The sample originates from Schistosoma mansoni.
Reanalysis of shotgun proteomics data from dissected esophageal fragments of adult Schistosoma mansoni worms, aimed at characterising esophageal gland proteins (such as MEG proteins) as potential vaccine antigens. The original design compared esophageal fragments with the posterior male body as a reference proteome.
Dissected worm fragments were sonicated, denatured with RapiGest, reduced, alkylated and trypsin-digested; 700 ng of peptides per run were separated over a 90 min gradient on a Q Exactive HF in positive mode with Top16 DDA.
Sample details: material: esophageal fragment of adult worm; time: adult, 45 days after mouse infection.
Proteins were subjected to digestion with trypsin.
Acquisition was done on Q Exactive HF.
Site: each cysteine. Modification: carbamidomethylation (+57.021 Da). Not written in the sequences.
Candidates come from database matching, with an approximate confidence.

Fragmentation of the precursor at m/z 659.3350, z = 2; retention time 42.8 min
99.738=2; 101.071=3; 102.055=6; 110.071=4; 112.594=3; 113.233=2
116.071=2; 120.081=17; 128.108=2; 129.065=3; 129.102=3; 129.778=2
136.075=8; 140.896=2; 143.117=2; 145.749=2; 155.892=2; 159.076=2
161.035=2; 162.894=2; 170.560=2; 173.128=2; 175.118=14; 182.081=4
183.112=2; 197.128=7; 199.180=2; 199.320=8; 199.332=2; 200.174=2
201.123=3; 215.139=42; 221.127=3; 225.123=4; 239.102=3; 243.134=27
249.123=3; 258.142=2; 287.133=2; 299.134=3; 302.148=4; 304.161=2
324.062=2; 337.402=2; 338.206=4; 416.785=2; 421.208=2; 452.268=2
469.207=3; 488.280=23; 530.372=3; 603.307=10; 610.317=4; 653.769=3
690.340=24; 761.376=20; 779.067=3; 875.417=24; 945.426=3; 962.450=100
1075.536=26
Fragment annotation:
  175.118 y1 +R
  304.161 y2 +E
  488.280 y4 +AI
  603.307 y5 +D
  690.340 y6 +S
  761.376 y7 +A
  875.417 y8 +N
  962.450 y9 +S
  1075.536 y10 +I
  243.134 b2 +EL
  287.133 y2-NH3
  945.426 y9-NH3
  225.123 b2-H2O
  338.206 b3-H2O
  610.317 b6-H2O
  102.055 a1
  215.139 a2
  159.076 int(AS)
  173.128 int(IS-CO)
  183.112 int(IS-H2O)
  201.123 int(IS)
Top candidate: ELISNASDAIER (99%)
Modifications: none
Calculated mass: 1316.6572 Da
Precursor error: -1.3 ppm
Matched intensity: 73%
Bonds covered: 9 of 11
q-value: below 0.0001
Measured neutral mass: 1316.655 Da